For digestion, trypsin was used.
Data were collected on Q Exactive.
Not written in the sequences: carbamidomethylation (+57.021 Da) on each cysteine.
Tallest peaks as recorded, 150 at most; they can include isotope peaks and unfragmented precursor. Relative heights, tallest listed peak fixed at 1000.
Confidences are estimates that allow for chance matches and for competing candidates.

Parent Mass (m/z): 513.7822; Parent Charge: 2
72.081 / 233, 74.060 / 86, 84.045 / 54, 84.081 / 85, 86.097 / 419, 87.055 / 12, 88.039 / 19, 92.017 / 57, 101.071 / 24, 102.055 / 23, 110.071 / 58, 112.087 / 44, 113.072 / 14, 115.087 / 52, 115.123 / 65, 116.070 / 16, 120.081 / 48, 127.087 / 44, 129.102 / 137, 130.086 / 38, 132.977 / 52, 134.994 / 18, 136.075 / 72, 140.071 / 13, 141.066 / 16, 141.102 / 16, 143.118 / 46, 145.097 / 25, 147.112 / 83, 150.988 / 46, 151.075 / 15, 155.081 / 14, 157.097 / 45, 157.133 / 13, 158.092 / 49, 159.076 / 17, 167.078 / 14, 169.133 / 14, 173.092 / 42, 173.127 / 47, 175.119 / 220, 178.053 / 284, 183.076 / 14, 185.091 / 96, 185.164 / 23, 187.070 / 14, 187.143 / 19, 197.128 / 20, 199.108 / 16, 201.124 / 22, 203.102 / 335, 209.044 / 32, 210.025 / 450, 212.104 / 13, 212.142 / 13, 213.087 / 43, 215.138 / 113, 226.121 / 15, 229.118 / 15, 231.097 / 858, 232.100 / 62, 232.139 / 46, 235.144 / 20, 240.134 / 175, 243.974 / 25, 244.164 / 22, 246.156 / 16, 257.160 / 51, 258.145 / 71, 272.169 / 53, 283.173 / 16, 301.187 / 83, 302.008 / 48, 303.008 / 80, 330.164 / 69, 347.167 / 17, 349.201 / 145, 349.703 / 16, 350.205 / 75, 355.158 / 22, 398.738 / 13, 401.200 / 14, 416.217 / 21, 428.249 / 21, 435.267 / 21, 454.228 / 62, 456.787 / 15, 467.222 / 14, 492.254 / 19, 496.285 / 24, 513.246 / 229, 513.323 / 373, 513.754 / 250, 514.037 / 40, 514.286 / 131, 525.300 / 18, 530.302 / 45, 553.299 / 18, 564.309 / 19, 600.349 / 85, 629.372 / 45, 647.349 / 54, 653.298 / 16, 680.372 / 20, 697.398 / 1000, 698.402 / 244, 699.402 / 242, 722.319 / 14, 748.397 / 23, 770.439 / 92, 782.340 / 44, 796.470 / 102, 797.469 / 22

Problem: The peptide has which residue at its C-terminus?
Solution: R (arginine).

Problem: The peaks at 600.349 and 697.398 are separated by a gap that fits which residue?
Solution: The gap amounts to 97.049; the matching residue is proline (P) at residue mass 97.053.

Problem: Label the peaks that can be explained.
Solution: immonium V 72.081, a1 74.060, immonium E-H2O 84.045, immonium L/I 86.097, immonium Q 101.071, immonium E 102.055, immonium R-NH3 112.087, internal-PS-CO 157.097, y1-NH3 158.092, internal-VP-CO 169.133, y1 175.119, internal-PS 185.091, internal-VP 197.128, internal-EV-CO 201.124, a2 203.102, b2-H2O 213.087, internal-EV 229.118, b2 231.097, b2+i 232.100, y4^2 257.160, b3 330.164, y6^2 349.201, y6^2+i 349.703, y7^2 398.738, y4-NH3 496.285, y5 600.349, y6-NH3 680.372, y6 697.398, y6+i 698.402, y7 796.470, y7+i 797.469

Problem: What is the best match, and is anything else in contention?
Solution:
* TEVPSPQLR, 0.98

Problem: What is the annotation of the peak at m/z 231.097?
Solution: The m/z 231.097 peak is b2, meaning the first 2 residues (TE), charge 1+.

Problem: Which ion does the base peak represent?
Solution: At m/z 697.398: y6, corresponding to the last 6 residues (PSPQLR), charge 1+.